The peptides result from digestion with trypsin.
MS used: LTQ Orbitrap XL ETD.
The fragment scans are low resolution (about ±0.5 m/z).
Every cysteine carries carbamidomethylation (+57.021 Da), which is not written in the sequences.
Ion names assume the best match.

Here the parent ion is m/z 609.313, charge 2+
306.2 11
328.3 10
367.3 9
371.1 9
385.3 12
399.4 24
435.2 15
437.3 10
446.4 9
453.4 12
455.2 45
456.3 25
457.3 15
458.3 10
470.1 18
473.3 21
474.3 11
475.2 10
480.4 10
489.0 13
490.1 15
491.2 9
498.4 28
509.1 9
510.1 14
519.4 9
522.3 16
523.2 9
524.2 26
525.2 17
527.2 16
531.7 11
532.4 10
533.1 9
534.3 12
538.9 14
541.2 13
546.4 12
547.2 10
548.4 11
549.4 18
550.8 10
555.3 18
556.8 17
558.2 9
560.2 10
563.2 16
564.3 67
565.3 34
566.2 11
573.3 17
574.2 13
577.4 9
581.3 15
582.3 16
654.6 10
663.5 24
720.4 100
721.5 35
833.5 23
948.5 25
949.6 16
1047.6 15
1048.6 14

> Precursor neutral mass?
It is 1216.611 Da, since (m/z − 1.00728) × 2 gives that value.

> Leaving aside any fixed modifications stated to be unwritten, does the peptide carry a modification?
No, nothing to report.

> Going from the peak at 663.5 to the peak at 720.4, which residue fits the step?
For a gap of 56.9, the match is glycine (G), with residue mass 57.0.

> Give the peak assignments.
306.2 y2; 435.2 y3; 564.3 y4; 663.5 y5; 720.4 y6; 833.5 y7; 948.5 y8; 1047.6 y9; 385.3 b4; 498.4 b5; 555.3 b6; 367.3 b4-H2O; 721.5 y6 13C; 949.6 y8 13C

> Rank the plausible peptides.
VAVDLGVEEMR (0.99)

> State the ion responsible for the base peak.
The ion observed at m/z 720.4 is y6. It represents the last 6 residues (GVEEMR), charge 1+.

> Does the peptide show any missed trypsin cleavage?
No, none.

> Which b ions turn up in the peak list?
b4, b5 and b6.

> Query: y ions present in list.
y2, y3, y4, y5, y6, y7, y8 and y9.